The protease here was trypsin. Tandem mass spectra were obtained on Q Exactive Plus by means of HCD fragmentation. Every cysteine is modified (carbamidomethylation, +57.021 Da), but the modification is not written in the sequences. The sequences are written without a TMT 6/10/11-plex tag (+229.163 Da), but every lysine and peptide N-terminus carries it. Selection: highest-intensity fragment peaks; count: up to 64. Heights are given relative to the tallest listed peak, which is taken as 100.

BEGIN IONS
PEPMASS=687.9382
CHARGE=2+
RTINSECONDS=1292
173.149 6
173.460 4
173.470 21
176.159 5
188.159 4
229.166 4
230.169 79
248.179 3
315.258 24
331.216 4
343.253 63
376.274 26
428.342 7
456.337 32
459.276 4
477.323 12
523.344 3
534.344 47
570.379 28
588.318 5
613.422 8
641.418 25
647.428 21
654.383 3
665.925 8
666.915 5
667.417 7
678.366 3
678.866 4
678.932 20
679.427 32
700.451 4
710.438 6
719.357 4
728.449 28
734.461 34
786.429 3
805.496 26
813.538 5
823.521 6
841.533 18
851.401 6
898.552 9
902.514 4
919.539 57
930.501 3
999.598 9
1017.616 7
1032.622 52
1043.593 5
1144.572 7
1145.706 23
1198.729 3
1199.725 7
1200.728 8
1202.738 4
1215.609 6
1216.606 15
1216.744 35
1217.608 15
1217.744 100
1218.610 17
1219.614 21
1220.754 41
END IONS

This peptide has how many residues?
9 residues in total.

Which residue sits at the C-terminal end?
Lysine (K).

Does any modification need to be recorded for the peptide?
Nope.

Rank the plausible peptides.
LINASIGTK
Probability correct: 99%

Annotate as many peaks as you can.
intact tag 230.169, b1+ 343.253, y7+ 919.539, y8+ 1032.622, y3+ 534.344, y5+ 734.461, parent-NH3++ 679.427, b2+ 456.337, b5+ 728.449, b3+ 570.379, y1+ 376.274, y6+ 805.496, b4+ 641.418, a1+ 315.258, y4+ 647.428, parent-H2O++ 678.932, b6+ 841.533, y2+ 477.323, b8+ 999.598, b7+ 898.552, a4+ 613.422, a2+ 428.342, b6-H2O+ 823.521, b5-H2O+ 710.438, a6+ 813.538, a5+ 700.451, y7-NH3+ 902.514

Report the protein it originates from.
T-complex protein 1 subunit gamma (CTHT_0002430, G0RZC0, Chaetomium thermophilum), residues 177 to 185.

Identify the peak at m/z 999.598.
The peak at m/z 999.598 comes from b8+, that is, the first 8 residues (LINASIGT), charge 1+.

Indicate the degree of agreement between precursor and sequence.
That is an error of -2.1 ppm, since the calculated m/z is 687.9397.